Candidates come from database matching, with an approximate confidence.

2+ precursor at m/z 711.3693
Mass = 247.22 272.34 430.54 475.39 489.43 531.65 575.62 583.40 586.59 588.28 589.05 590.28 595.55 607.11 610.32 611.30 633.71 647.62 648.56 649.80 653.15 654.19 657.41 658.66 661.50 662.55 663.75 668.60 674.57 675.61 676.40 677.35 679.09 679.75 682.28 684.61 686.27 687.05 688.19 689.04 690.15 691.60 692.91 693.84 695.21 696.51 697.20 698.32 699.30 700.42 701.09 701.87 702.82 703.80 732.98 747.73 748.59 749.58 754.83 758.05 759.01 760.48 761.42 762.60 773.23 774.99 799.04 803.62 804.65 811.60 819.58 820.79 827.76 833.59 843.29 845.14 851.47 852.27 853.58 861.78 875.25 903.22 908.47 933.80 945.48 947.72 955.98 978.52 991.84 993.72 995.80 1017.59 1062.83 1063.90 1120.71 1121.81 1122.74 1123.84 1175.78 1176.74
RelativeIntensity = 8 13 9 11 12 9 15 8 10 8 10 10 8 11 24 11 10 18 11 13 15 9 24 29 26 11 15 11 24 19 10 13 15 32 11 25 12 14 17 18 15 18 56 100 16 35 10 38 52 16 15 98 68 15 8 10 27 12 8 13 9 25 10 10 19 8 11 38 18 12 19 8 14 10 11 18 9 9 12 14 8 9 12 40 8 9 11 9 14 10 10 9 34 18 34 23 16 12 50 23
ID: FVLENASADTNLK
Conf.: very high
Modifications: none; Elemental formula: C62H100N16O22; Theoretical neutral mass: 1420.7198 Da; Mass error: +3.0 ppm; Matched intensity: 22%; Bonds covered: 7 of 12; From protein: tRNA-binding domain-containing protein (SELMODRAFT_106573, D8S1I8); Residues: 10-22; Neutral mass: 1420.724 Da
Annotated peaks:
mz,ion
701.87,parent-H2O++
1175.78,y11
933.80,y9
1062.83,y10
748.59,y7
661.50,y6
674.57,b6
1176.74,y11 13C
819.58,y8
1063.90,y10 13C
489.43,b4
749.58,y7 13C
662.55,y6 13C
475.39,y4
947.72,b9

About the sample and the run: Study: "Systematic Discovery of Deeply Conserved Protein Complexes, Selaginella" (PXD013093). Sample: Selaginella moellendorffii. The sample: run type: fraction series; material: green tissue; extract: native protein extract, size exclusion chromatography; fraction: SEC fraction 03. Cleaved with trypsin. These spectra were measured on Orbitrap Fusion Lumos. Fragment masses are of low resolution, good to about 0.5 m/z.